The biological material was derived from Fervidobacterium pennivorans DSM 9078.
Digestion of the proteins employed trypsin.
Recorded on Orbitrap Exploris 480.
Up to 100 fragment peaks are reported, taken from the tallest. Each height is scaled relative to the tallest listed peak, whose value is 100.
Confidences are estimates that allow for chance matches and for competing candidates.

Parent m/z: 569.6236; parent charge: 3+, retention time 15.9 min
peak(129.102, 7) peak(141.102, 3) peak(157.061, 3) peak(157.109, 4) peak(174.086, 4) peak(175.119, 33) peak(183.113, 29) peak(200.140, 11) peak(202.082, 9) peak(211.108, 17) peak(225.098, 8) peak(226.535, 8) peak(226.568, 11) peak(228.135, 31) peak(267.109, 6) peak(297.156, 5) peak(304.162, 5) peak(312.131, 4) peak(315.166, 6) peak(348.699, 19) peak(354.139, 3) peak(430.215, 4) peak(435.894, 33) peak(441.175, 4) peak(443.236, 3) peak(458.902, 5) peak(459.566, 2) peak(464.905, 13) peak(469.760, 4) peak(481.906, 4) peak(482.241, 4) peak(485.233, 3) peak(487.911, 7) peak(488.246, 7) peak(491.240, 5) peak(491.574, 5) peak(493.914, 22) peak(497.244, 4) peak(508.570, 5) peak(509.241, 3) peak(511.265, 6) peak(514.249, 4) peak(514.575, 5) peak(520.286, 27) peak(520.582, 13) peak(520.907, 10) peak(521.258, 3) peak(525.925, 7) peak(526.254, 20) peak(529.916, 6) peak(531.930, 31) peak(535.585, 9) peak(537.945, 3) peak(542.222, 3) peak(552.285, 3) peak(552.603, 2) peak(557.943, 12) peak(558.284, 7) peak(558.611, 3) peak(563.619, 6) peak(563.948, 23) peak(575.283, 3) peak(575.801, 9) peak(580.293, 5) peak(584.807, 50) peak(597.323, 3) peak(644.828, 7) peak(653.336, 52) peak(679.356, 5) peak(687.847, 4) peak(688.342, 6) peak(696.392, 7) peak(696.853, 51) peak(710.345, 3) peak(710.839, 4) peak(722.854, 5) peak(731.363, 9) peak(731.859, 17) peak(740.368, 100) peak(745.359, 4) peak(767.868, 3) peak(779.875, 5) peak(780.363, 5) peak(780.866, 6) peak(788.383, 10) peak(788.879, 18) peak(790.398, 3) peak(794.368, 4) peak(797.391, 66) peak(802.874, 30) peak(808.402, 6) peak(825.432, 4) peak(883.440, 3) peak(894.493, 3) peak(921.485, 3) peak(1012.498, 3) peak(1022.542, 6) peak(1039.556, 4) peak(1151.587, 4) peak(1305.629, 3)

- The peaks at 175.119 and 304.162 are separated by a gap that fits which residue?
  The spacing comes out at 129.043. That corresponds to glutamate (E), residue mass 129.043.

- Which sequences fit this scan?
  LNSSHETIEVHRER
Estimated probability: 99%

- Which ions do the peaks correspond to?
  y1 175.12; y2 304.16; y4 597.32; y5 696.39; y5^2+ 348.70; y6 825.43; y7^2+ 469.76; y8 1039.56; y8^2+ 520.29; y9^2+ 584.81; y10^2+ 653.34; y11^2+ 696.85; y11^3+ 464.91; y12^2+ 740.37; y12^3+ 493.91; y13^2+ 797.39; y13^3+ 531.93; b2 228.14; b3 315.17; y1-H2O 157.11; y3-NH3 443.24; y4-NH3 580.29; y6-NH3 808.40; y7-NH3 921.49; y8-NH3 1022.54; y9-NH3 1151.59; y9-H2O^2+ 575.80; y10-NH3^2+ 644.83; y11-H2O^2+ 687.85; y11-NH3^2+ 688.34; y12-H2O^2+ 731.36; y12-NH3^2+ 731.86; y13-H2O^2+ 788.38; y13-NH3^2+ 788.88; b2-NH3 211.11; b3-H2O 297.16; a2 200.14; precursor-H2O^3+ 563.62; precursor-NH3^3+ 563.95; int(NS-CO) 174.09; int(NS) 202.08; int(SH) 225.10; int(HE) 267.11; int(SSH) 312.13; int(SHE) 354.14; int(SSHE) 441.18